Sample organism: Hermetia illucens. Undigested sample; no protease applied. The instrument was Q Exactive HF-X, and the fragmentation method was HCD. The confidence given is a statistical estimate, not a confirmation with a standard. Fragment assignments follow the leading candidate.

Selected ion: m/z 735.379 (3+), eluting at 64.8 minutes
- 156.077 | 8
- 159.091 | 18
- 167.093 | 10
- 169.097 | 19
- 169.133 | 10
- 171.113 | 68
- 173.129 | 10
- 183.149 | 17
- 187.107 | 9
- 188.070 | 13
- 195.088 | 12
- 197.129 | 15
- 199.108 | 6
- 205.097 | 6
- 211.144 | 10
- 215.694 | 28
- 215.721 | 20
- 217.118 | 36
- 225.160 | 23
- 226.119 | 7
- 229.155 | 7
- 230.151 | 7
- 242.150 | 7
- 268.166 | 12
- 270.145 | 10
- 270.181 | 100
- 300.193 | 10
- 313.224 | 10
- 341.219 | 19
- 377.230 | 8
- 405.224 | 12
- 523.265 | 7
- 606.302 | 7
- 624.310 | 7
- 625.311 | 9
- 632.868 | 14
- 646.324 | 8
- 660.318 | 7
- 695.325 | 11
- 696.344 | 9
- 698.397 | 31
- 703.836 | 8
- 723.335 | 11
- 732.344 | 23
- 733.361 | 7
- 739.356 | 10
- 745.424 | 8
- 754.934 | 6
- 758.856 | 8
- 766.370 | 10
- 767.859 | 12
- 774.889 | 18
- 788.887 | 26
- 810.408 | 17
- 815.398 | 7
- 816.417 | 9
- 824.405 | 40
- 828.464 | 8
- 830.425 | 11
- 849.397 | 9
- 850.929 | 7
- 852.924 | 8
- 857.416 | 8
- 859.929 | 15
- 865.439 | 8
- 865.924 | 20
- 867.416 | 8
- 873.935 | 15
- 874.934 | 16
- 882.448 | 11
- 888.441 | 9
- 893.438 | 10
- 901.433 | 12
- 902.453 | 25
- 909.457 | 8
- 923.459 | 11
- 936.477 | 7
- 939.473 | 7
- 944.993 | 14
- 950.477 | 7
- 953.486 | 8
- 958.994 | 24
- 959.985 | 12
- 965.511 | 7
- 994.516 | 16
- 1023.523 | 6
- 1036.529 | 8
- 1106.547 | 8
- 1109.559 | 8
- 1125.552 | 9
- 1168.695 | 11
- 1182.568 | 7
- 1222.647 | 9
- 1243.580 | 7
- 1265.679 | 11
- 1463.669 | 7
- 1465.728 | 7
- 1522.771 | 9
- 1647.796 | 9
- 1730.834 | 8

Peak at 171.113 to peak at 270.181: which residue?
Here the gap is 99.068, a match for valine (V) with its residue mass of 99.068.

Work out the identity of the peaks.
217.118,y2 +TP
171.113,b2 +GL
270.181,b3 +V
341.219,b4 +A
745.424,b8
965.511,b10 +GY
1109.559,b12 +SG
1222.647,b13 +L
1522.771,b16 +GWG
830.425,b17++ +H
873.935,b18++ +S
902.453,b19++ +G
958.994,b20++ +L
994.516,b21++ +A
199.108,y2-H2O
270.145,y3-H2O
874.934,y18-H2O++
923.459,y19-H2O++
893.438,b19-H2O++
313.224,a4
242.150,internal GLA
268.166,internal VAP
405.224,internal PLGH
625.311,internal PLGHGY
159.091,W immonium

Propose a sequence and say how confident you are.
GLVAPLGHGYSGLGWGHSGLATP
ID confidence: secure
Lower-ranked matches: none

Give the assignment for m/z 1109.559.
The ion b12 gives the peak at m/z 1109.559; it corresponds to the first 12 residues (GLVAPLGHGYSG), charge 1+.

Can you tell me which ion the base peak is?
That peak, m/z 270.181, is b3: the first 3 residues (GLV), charge 1+.

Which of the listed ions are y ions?
y2.